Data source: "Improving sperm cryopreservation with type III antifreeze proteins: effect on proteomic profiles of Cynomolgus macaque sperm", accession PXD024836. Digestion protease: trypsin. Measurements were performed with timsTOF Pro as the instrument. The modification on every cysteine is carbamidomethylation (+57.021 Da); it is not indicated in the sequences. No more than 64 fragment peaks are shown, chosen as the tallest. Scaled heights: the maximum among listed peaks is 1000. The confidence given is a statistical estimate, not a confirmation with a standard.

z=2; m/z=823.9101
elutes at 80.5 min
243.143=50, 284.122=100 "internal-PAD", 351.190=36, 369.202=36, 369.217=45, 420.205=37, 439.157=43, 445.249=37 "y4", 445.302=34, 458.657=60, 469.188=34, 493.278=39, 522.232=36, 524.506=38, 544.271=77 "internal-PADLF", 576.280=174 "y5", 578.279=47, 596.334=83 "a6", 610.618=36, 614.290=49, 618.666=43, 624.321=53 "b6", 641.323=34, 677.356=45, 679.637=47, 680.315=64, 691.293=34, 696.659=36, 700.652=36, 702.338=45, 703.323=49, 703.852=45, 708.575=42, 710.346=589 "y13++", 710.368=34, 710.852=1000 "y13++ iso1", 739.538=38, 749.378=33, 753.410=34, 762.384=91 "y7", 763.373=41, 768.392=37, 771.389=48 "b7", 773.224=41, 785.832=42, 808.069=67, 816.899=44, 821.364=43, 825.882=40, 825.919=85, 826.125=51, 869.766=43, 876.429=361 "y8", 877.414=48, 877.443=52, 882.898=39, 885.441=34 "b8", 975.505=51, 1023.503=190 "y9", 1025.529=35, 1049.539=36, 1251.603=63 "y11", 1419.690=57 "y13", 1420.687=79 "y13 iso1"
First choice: NLPADLFNSVMNVGR
Match confidence: 90%
Mods: none | Molecular formula: C71H115N21O22S | Error: -11.5 ppm | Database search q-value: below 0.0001 | Specificity: one end was not made by the enzyme